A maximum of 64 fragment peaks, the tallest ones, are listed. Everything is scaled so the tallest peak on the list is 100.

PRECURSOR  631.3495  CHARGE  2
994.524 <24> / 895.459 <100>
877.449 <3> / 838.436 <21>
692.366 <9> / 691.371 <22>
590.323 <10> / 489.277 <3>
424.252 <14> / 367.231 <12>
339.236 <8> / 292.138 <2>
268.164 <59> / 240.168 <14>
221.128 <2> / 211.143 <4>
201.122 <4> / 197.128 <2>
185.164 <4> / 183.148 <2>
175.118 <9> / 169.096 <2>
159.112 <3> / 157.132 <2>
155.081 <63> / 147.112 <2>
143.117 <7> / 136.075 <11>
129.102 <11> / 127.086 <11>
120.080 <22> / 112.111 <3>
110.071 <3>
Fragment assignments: 175.118 y1, 489.277 y4, 590.323 y5, 691.371 y6, 838.436 y7, 895.459 y8, 994.524 y9, 155.081 b2, 268.164 b3, 367.231 b4, 424.252 b5, 877.449 y8-H2O, 127.086 a2, 240.168 a3, 339.236 a4, 120.080 immonium F
Top hit: (+26.02)-AGLVGFTTSNLR (0.90)
Modifications: an acetaldehyde adduct on the N-terminus
Calculated mass: 1260.6826 Da
Mass error: +1.4 ppm
Explained intensity: 84%
Backbone bonds with an ion: 8 of 11
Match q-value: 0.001
Protein: Phosphoribosylformylglycinamidine synthase (purL, Q9KTN2)
Protein's organism: Vibrio cholerae
Observed mass: 1260.684 Da
Stretches of unproven order: A1-G2, S9-L11

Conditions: The biological material was derived from Vibrio cholerae O1 biovar El Tor str. N16961. Experimental condition: material: cell lysate immunoprecipitate; genotype: wild type with empty vector control; treatment: anti-FLAG pull-down; medium: LB; time: mid-log phase. Peptides were generated by digestion with trypsin. Recorded with HCD fragmentation (instrument: Q Exactive Plus).